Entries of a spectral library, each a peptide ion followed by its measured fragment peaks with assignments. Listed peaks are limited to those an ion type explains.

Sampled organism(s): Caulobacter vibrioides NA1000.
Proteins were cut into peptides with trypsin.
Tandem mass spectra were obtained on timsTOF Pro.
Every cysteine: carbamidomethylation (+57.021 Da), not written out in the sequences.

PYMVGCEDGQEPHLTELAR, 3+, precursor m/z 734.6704
2202.002 100 "parent"
1711.770 32 "y15"
905.924 14 "y16++"
807.344 8 "b14++"
468.763 6 "y8++"
747.867 6 "y13++"
971.446 5 "y17++"
827.881 5 "y14++"
491.232 4 "b4"
488.282 4 "y4"
261.121 4 "b2"
1065.569 3 "y9"
ID confidence: 99%

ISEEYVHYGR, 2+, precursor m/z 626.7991
1252.599 100 "parent"
532.258 31 "y4"
1139.508 29 "y9"
794.394 27 "y6"
923.440 23 "y7"
631.326 16 "y5"
1052.487 15 "y8"
617.798 10 "parent-H2O++"
594.279 10 "a5"
1121.512 10 "y9-H2O"
618.292 10 "parent-NH3++"
395.204 9 "y3"
459.211 9 "b4"
312.155 7 "b3-H2O"
509.186 4 "SEEY internal"
518.236 3 "y8-NH3++"
330.168 3 "b3"
346.123 2 "SEE internal"
858.392 2 "b7"
526.742 2 "y8++"
453.223 2 "y7-H2O++"
622.267 2 "b5"
515.227 1 "y4-NH3"
840.385 1 "b7-H2O"
ID confidence: 99%

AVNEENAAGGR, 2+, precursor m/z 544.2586
917.406 100 "y9"
803.367 50 "y8"
674.319 46 "y7"
360.196 20 "y4"
289.159 18 "y3"
459.212 15 "y9++"
450.692 10 "y9-NH3++"
900.377 8 "y9-NH3"
782.329 8 "b8-NH3"
232.140 8 "y2"
657.289 8 "b6"
785.341 7 "y8-H2O"
414.201 6 "b4"
285.153 6 "b3"
373.138 6 "NEE internal"
526.207 5 "b5-NH3"
711.292 5 "b7-NH3"
ID confidence: 99%